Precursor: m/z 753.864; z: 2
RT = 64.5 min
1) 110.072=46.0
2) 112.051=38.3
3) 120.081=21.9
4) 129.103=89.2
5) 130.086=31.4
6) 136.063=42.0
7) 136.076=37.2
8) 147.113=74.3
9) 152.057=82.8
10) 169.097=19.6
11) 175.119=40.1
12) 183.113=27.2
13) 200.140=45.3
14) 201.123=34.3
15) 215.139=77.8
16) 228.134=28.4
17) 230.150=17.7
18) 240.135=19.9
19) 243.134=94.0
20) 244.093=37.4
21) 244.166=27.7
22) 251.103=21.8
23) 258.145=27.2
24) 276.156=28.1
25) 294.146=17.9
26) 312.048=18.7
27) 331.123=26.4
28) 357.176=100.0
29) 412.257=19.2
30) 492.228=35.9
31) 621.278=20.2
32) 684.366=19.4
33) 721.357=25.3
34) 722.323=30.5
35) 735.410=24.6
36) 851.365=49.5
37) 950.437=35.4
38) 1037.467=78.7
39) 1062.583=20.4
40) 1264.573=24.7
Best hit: IENLSVETETDEK (firm, 99%)
Molecular formula: C62H103N15O28
Monoisotopic mass: 1505.7097 Da
Explained intensity: 62%
Backbone bonds with an ion: 10 of 12
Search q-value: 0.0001
Observed mass: 1505.713 Da
Explained peaks:
* 147.113 = y1
* 276.156 = y2
* 492.228 = y4
* 621.278 = y5
* 722.323 = y6
* 851.365 = y7
* 950.437 = y8
* 1037.467 = y9
* 1264.573 = y11
* 243.134 = b2
* 357.176 = b3
* 129.103 = y1-H2O
* 130.086 = y1-NH3
* 258.145 = y2-H2O
* 215.139 = a2
* 183.113 = int LS-H2O
* 200.140 = int NL-CO
* 201.123 = int LS
* 228.134 = int NL
* 244.093 = int EN

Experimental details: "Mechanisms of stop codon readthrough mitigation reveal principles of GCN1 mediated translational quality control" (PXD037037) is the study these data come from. Species in the dataset: Caenorhabditis elegans and Homo sapiens. Enzyme: trypsin. Peptides were fragmented with HCD and the spectra were recorded on Q Exactive HF.